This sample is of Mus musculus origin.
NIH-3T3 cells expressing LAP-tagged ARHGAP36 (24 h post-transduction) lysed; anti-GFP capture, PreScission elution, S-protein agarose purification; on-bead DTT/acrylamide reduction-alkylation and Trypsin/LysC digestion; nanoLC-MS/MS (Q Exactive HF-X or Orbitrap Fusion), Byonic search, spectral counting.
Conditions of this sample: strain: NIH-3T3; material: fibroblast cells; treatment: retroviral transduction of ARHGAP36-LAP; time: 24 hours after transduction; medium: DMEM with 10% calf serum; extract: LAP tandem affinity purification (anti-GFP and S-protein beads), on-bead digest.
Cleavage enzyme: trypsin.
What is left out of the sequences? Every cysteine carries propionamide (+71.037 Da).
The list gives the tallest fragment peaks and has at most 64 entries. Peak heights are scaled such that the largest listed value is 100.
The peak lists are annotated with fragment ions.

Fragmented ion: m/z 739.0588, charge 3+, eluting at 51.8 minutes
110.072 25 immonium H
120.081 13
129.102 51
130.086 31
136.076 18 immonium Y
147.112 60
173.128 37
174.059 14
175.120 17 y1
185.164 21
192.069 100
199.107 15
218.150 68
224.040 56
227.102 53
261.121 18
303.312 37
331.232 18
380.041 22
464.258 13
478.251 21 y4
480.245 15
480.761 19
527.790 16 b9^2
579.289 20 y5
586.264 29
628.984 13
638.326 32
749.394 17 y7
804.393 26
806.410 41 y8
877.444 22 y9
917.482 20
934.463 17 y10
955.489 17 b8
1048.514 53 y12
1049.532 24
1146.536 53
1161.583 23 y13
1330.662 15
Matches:
#1 AKNHYEVLVLGGGAGGITMATR (90%)
Molecular formula: C96H159N29O29S
Monoisotopic mass: 2214.1579 Da
Error: -1.5 ppm
Intensity explained: 26%
Bonds covered: 10 of 21
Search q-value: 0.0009
From protein: Sulfide:quinone oxidoreductase, mitochondrial (Sqor, Q9R112)
Organism: Mus musculus
Order taken from the database: A1-L8, G16-I17, M19-T21